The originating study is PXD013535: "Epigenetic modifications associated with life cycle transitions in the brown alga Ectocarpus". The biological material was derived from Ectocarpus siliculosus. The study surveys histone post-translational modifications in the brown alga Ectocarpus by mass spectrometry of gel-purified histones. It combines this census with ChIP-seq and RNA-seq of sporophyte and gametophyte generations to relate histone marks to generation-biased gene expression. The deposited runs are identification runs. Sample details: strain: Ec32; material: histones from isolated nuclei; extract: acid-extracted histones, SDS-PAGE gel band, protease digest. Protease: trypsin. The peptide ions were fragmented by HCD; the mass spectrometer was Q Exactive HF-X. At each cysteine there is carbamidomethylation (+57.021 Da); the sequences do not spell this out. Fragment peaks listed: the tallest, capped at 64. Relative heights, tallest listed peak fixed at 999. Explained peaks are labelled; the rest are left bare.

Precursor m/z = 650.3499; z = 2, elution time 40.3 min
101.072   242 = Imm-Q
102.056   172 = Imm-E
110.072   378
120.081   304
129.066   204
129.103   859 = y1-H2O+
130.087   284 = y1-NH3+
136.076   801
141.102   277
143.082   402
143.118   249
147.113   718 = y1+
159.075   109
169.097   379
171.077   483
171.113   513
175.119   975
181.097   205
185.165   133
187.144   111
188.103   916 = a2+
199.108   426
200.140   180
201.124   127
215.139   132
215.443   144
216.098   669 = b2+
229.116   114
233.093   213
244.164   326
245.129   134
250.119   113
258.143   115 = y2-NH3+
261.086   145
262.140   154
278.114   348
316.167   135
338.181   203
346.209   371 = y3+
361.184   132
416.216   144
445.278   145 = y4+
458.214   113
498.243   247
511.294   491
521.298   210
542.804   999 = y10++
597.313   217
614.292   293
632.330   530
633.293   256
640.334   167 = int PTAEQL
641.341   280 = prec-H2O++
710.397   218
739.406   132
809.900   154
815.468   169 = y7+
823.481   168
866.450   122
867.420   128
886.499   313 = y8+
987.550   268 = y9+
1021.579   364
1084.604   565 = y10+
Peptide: NTPTAEQLVAQK, 99%
PTMs: none; Backbone bonds with an ion: 7 of 11; Neutral mass: 1298.685 Da; Residues the ladder does not order: N1-T2, E6-L8, A10-Q11